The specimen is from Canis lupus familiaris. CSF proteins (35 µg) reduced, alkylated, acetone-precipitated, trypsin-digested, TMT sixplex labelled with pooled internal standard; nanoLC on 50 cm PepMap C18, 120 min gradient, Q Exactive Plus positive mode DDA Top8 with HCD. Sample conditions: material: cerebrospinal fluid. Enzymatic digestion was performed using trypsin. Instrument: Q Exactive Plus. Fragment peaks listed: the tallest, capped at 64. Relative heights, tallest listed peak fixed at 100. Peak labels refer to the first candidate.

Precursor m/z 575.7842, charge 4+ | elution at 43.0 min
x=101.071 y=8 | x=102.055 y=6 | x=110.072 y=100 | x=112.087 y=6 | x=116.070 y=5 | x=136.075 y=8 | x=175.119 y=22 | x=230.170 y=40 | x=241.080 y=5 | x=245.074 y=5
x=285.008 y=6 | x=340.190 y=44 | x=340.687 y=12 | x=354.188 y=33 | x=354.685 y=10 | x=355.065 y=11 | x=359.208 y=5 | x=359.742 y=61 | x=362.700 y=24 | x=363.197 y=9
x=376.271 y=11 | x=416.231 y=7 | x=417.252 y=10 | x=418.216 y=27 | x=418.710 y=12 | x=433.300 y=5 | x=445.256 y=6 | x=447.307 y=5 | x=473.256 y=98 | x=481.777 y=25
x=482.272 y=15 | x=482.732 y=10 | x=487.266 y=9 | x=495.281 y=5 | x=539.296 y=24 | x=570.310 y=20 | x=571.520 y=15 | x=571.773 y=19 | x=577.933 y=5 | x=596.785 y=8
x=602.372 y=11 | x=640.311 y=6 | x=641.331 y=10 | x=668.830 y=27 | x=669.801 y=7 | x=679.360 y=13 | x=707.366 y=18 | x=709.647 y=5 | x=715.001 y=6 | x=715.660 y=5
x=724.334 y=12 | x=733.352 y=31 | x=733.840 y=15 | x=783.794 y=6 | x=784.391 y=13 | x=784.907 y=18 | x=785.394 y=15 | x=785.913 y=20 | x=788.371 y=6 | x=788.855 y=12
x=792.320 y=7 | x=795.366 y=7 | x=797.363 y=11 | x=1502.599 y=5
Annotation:
| m/z | ion |
|---|---|
| 175.12 | y1 |
| 359.74 | y4^2+ |
| 417.25 | y5^2+ |
| 481.78 | y6^2+ |
| 539.30 | y7^2+ |
| 640.31 | y9^2+ |
| 668.83 | y10^2+ |
| 733.35 | y11^2+ |
| 359.21 | b1 |
| 416.23 | b2 |
| 473.26 | b3 |
| 570.31 | b4 |
| 707.37 | b5 |
| 354.19 | b5^2+ |
| 418.22 | b6^2+ |
| 482.73 | b7^2+ |
| 669.80 | b11^2+ |
| 788.37 | y12-18^2+ |
| 445.26 | a3 |
| 571.52 | p-17^4+ |
| 245.07 | DE internal |
| 101.07 | immonium Q |
| 102.06 | immonium E |
| 110.07 | immonium H |
| 112.09 | immonium R-17 |
| 230.17 | intact tag |
| 571.77 | p-17^4+ M+1 |
Ranked matches:
- (tmt)-EGGPHQEGSDDEDVSK(tmt)R, 0.99
Mods: a TMT 6/10/11-plex tag on the N-terminus and a TMT 6/10/11-plex tag on K16 | Error: -0.2 ppm | Intensity explained: 62% | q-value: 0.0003 | Neutral mass: 2299.108 Da | Stretches of unproven order: S9-D10, V14-K16